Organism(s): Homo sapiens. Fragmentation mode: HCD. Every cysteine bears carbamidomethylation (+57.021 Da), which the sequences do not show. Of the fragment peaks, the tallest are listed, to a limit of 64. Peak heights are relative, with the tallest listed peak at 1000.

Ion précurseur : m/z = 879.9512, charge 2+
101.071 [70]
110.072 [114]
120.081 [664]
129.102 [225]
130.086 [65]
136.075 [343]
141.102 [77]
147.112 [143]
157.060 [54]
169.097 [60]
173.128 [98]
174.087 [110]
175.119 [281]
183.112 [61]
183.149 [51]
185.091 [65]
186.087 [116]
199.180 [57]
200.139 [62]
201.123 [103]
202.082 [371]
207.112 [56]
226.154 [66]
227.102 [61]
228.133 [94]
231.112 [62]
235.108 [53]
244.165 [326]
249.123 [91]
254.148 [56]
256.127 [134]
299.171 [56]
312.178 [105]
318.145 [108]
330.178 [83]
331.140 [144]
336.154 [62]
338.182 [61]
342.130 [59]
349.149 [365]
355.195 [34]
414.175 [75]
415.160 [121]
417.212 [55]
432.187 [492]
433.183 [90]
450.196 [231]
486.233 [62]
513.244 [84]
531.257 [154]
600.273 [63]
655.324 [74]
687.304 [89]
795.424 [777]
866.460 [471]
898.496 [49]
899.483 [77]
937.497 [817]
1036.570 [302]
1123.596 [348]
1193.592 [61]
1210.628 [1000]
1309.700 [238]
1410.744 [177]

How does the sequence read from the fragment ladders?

Since the precursor at m/z 879.9512 has charge 2+, its neutral mass is 1757.888 Da.

y series read C-terminus first; origin at water plus a proton (19.018):
y1 175.119: +156.101 = R
y2 312.178: +137.059 = H
y(n) 795.424: +483.246 = a gap of unknown composition
y(n) 866.460: +71.036 = A
y(n) 937.497: +71.037 = A
y(n) 1036.570: +99.073 = V
y(n) 1123.596: +87.026 = S
y(n) 1210.628: +87.032 = S
y(n) 1309.700: +99.072 = V
y(n) 1410.744: +101.044 = T
Remainder from the last y ion to MH+: 348.15 = a gap of unknown composition

b ladder from the N-terminus, baseline proton = 1.007:
b2 202.082: +201.075 = a gap that may be N + S (this step gives no order)
b3 349.149: +147.067 = F
b4 450.196: +101.047 = T

Reading, N- to C-terminus: <gap 201.075>FTVSSVAA<gap 483.246>HR (unresolved stretches are given as masses).

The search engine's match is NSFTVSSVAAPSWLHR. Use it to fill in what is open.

201.075 Da is NS, whose residues add up to 201.075.
483.246 Da is PSWL, whose residues add up to 483.248.
Peptide mass: 1757.885 Da (calculated).

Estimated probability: 99%
Fragment matches: 110.072 immonium H | 120.081 immonium F | 141.102 internal-AP-CO | 169.097 internal-AP | 173.128 internal-TV-CO | 174.087 a2+ | 175.119 y1+ | 183.112 internal-TV-H2O | 185.091 internal-PS | 201.123 internal-TV | 202.082 b2+ | 207.112 internal-SF-CO | 231.112 internal-FT-H2O | 235.108 internal-SF | 249.123 internal-FT | 256.127 internal-APS | 312.178 y2+ | 318.145 internal-SFT-H2O | 331.140 b3-H2O+ | 336.154 internal-SFT | 349.149 b3+ | 432.187 b4-H2O+ | 450.196 b4+ | 531.257 b5-H2O+ | 795.424 y6+ | 866.460 y7+ | 937.497 y8+ | 1036.570 y9+ | 1123.596 y10+ | 1193.592 y11-NH3+ | 1210.628 y11+ | 1309.700 y12+ | 1410.744 y13+